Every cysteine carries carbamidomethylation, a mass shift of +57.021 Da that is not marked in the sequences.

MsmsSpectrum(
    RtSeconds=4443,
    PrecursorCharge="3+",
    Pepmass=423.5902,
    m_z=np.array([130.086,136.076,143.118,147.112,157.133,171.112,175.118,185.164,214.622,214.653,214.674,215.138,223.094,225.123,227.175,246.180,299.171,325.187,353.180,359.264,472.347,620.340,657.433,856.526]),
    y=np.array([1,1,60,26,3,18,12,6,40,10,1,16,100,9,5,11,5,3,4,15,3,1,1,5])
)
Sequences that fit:
1. GIELGAANALLVK, 0.99
PTMs: none; Theoretical neutral mass: 1267.7500 Da; Intensity explained: 41%; Bond coverage: 7 of 12
Matched peaks: a2 (143.118), y1 (147.112), b2 (171.112), y3 (359.264), y2 (246.180), y9 (856.526), int NAL (299.171), y4 (472.347), y6 (657.433), y1-NH3 (130.086)

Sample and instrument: Protease: trypsin. Measurements were performed with Q Exactive as the instrument.